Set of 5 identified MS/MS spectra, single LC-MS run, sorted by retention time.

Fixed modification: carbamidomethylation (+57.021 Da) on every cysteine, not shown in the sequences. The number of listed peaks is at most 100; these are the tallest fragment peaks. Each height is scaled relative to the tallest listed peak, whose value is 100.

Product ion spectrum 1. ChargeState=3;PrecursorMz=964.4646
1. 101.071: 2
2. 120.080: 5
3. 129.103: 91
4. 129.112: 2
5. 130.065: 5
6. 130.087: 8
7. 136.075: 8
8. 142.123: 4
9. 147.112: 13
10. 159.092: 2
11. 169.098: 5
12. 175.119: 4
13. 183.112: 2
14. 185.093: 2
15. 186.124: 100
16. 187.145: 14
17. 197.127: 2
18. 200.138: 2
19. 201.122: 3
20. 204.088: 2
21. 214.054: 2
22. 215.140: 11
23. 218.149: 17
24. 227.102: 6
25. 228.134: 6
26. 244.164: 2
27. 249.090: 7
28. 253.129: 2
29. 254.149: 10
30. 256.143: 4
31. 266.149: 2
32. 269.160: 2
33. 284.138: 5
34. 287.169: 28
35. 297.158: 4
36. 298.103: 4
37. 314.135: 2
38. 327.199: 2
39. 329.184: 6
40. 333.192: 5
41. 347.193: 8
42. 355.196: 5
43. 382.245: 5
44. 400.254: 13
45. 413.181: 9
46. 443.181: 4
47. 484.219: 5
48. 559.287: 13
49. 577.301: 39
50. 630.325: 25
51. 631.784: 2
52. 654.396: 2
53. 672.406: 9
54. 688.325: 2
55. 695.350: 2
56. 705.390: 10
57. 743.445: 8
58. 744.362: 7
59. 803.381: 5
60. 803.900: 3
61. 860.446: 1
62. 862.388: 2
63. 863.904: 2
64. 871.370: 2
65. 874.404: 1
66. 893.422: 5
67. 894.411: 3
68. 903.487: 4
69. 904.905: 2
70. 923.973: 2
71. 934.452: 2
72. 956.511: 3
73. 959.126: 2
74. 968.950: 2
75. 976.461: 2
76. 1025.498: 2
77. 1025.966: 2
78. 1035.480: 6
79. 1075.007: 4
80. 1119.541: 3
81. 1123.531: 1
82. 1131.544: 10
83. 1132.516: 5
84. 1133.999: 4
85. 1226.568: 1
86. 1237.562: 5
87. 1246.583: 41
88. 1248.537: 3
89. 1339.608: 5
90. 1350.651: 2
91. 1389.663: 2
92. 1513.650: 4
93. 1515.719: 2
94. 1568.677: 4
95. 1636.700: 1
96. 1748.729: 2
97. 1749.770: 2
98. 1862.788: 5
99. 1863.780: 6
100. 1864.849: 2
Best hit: ITGKPESEIESDTDRDNFLNPWEAK
Assignment confidence: 0.99
Annotation:
- Imm-F, 120.080
- y1-H2O+, 129.103
- Imm-R, 129.112
- y1-NH3+, 130.087
- y1+, 147.112
- Imm-W, 159.092
- a2+, 187.145
- b2-H2O+, 197.127
- y2-H2O+, 200.138
- y2-NH3+, 201.122
- b2+, 215.140
- y2+, 218.149
- a3+, 244.164
- b3-H2O+, 254.149
- int(TGK-H2O), 269.160
- int(TGK), 287.169
- int(PES), 314.135
- y3-H2O+, 329.184
- y3+, 347.193
- int(KPE), 355.196
- b4-H2O+, 382.245
- b4+, 400.254
- int(PWE), 413.181
- int(PESE), 443.181
- int(PWEA), 484.219
- b11-H2O++, 577.301
- y5+, 630.325
- y11++, 695.350
- y6+, 744.362
- y13++, 803.381
- y16++, 968.950
- y17++, 1025.498
- b20++, 1131.544
- y21-H2O++, 1237.562
- y21++, 1246.583
- y24++, 1389.663

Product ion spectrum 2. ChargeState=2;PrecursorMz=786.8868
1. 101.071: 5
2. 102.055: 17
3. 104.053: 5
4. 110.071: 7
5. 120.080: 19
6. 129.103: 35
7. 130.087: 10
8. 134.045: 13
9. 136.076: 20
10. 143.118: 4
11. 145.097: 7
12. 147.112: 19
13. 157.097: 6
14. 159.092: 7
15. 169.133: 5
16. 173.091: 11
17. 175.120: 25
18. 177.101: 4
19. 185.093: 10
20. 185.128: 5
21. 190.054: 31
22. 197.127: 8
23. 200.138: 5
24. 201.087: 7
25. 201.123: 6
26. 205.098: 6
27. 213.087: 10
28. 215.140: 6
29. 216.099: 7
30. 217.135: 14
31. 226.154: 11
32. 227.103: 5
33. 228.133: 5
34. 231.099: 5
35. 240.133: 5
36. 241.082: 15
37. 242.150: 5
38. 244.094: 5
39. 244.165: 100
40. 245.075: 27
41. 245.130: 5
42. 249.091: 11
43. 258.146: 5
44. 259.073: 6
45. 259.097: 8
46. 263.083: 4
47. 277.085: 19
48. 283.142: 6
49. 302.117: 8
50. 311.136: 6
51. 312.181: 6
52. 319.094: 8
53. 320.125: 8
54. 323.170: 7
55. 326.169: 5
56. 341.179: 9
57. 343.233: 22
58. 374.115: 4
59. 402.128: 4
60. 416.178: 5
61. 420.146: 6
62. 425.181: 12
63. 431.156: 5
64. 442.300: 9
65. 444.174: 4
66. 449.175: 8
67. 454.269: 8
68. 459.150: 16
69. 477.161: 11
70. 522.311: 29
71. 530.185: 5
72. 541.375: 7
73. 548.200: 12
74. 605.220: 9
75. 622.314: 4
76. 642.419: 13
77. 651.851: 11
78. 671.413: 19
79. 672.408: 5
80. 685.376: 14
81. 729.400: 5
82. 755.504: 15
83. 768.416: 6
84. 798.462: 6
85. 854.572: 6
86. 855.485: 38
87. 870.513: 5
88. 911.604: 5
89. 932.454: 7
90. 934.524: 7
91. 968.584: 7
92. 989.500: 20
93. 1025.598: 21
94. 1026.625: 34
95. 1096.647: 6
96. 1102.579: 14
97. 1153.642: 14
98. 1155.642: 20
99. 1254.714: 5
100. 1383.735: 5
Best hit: [Acetyl]-M[Oxidation]ETGAGIGLYPLHR
Assignment confidence: 0.90
Annotation:
- Imm-E, 102.055
- Imm-M, 104.053
- Imm-H, 110.071
- Imm-Y, 136.076
- y1+, 175.120
- b1+, 190.054
- int(GIG), 228.133
- int(AGI), 242.150
- y2+, 312.181
- b2+, 319.094
- b3-H2O+, 402.128
- b3+, 420.146
- b4-H2O+, 459.150
- b4+, 477.161
- y4+, 522.311
- b5-H2O+, 530.185
- b5+, 548.200
- b6+, 605.220
- y5+, 685.376
- y6+, 798.462
- y7+, 855.485
- y8+, 968.584
- y9+, 1025.598
- y10+, 1096.647
- y11+, 1153.642
- y12+, 1254.714
- y13+, 1383.735

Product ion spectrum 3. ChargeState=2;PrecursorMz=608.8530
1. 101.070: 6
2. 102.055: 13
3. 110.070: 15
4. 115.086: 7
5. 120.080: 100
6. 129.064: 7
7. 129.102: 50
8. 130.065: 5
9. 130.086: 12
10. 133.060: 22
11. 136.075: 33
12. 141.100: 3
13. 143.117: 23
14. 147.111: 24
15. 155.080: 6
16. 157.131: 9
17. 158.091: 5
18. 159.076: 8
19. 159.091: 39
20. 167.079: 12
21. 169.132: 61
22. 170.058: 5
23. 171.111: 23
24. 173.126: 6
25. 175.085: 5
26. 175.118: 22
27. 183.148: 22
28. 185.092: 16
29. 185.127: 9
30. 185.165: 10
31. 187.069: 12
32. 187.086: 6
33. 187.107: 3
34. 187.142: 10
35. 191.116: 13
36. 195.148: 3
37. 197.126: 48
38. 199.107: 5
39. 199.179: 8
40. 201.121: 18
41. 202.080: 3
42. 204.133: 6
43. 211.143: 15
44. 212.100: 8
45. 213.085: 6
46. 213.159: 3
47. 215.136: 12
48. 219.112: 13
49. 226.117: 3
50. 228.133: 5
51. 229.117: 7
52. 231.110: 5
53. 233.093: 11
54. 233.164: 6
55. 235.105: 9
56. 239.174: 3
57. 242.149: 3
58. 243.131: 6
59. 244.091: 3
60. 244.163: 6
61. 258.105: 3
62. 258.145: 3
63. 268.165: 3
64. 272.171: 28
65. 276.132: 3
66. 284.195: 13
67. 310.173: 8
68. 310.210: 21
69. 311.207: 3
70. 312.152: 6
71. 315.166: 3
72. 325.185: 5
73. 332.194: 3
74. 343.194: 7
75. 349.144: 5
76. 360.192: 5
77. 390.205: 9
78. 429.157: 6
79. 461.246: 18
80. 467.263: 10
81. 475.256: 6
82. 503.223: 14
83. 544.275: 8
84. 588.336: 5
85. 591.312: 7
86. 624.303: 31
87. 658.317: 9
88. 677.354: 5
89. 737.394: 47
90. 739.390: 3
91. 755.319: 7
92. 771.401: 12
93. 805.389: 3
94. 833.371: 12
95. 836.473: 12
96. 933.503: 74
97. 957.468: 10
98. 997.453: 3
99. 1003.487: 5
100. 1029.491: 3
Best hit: GLIPVLYAGSAR
Assignment confidence: 0.99
Annotation:
- Imm-Y, 136.075
- a2+, 143.117
- y1-NH3+, 158.091
- b2+, 171.111
- y1+, 175.118
- b3+, 284.195
- int(IPV), 310.210
- y7-H2O++, 360.192
- y4+, 390.205
- y5+, 461.246
- y9++, 467.263
- y6+, 624.303
- y7+, 737.394
- y8+, 836.473
- y9+, 933.503

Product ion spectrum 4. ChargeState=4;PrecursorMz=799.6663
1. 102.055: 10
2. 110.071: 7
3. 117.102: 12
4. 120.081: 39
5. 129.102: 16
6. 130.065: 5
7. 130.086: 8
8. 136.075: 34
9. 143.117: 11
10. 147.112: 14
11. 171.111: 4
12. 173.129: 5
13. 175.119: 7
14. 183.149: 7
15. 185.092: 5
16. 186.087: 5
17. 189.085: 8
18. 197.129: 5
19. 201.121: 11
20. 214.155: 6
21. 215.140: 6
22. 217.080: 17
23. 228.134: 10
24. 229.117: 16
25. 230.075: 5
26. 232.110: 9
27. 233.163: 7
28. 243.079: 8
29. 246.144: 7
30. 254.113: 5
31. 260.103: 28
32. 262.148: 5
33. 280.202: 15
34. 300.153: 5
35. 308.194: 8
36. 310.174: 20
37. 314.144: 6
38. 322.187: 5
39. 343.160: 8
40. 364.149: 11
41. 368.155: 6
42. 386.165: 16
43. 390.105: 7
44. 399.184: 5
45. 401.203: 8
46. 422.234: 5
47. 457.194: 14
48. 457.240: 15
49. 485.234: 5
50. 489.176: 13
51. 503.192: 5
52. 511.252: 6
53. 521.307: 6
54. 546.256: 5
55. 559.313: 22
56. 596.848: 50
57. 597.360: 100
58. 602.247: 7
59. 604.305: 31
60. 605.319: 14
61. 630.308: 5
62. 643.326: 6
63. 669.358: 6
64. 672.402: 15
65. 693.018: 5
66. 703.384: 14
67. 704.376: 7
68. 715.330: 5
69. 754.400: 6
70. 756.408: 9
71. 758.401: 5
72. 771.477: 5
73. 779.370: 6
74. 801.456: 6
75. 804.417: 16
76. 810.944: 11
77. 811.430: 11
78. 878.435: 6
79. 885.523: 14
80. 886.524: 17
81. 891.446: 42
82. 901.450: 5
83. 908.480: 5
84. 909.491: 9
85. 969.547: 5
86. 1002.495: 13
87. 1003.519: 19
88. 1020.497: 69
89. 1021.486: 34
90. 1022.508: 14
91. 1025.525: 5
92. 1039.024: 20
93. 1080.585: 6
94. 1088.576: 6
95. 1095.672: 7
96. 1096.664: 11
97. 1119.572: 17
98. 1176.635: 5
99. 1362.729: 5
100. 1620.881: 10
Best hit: VCNDILSVIDKHLIPSSNAVESTVFFYK
Assignment confidence: 0.99
Annotation:
- Imm-E, 102.055
- Imm-H, 110.071
- Imm-F, 120.081
- y1-H2O+, 129.102
- y1-NH3+, 130.086
- Imm-Y, 136.075
- y1+, 147.112
- a2+, 232.110
- b2+, 260.103
- int(AVE), 300.153
- y2+, 310.174
- int(NDI), 343.160
- int(PSSN), 386.165
- int(CND), 390.105
- y3+, 457.240
- b4+, 489.176
- int(CNDI), 503.192
- y4+, 604.305
- b18+++, 669.358
- b19+++, 693.018
- y5+, 703.384
- b13++, 754.400
- y14-H2O++, 779.370
- y6+, 804.417
- b14++, 810.944
- y7+, 891.446
- b8+, 901.450
- y8-H2O+, 1002.495
- b18++, 1003.519
- y8+, 1020.497
- y18-NH3++, 1025.525
- b19++, 1039.024
- b20++, 1088.576
- y9+, 1119.572
- b14+, 1620.881

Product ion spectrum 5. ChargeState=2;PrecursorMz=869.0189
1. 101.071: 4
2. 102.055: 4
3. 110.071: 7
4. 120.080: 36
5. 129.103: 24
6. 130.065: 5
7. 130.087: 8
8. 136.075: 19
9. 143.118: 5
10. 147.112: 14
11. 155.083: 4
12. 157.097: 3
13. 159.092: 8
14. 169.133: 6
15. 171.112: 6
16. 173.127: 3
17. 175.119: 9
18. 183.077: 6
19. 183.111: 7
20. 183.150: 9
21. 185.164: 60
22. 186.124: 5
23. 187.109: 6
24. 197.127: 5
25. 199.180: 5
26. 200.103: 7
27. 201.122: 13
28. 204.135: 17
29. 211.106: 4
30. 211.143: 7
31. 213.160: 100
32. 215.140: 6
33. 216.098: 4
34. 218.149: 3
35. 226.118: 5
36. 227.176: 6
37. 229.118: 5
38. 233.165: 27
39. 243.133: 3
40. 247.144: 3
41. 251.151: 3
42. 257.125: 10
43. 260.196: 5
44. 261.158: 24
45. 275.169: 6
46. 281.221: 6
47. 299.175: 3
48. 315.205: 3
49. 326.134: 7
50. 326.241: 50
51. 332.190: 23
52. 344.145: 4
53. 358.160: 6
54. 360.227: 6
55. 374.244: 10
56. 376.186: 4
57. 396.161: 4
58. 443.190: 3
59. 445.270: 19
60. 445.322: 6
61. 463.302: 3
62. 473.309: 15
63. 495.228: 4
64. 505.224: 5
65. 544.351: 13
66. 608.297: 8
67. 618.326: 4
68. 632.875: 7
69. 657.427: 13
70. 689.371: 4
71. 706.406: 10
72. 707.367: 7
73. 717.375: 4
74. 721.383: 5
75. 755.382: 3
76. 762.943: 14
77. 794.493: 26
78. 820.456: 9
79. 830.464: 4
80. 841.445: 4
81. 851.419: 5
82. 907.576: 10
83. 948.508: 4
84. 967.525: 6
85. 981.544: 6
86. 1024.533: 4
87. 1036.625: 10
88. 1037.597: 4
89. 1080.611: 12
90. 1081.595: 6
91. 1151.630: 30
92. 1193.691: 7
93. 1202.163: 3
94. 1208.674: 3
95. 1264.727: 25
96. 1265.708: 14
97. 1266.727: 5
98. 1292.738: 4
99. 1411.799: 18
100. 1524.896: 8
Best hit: VILFIDEIHLVLGAGK
Assignment confidence: 0.99
Annotation:
- Imm-E, 102.055
- Imm-H, 110.071
- Imm-F, 120.080
- y1-H2O+, 129.103
- y1-NH3+, 130.087
- int(LG-CO), 143.118
- y1+, 147.112
- int(LG), 171.112
- a2+, 185.164
- y2-H2O+, 186.124
- y2-NH3+, 187.109
- int(IL-CO), 199.180
- int(ID-CO), 201.122
- y2+, 204.135
- b2+, 213.160
- int(EI-CO), 215.140
- int(IL), 227.176
- int(ID), 229.118
- int(LF-CO), 233.165
- int(EI), 243.133
- int(IH), 251.151
- int(LF), 261.158
- y3+, 275.169
- b3+, 326.241
- y4+, 332.190
- int(IDE), 358.160
- int(ILF), 374.244
- int(FID), 376.186
- y5+, 445.270
- int(IHLV), 463.302
- b4+, 473.309
- y6+, 544.351
- y12++, 632.875
- y7+, 657.427
- y13++, 706.406
- y14++, 762.943
- y8+, 794.493
- b7+, 830.464
- y9+, 907.576
- y10+, 1036.625
- b9+, 1080.611
- y11+, 1151.630
- b10+, 1193.691
- y12+, 1264.727
- b11+, 1292.738
- y13+, 1411.799
- y14+, 1524.896

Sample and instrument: The sample was taken from Arabidopsis thaliana. The study asks how heat stress changes the nuclear proteome of Arabidopsis seedlings. Nuclei were isolated from 15-day-old Col-0 seedlings at 22 °C, after 37 °C for 4 h or 24 h, and after 24 h recovery at 22 °C, with three biological replicates each, and analysed by label-free quantification. Recorded for this sample: strain: Col-0; material: seedling nuclei; time: 15-day-old seedlings; medium: MS medium with 1% sucrose; extract: nuclear protein extract. Proteolysis: trypsin. The measurements were made on Q Exactive Plus.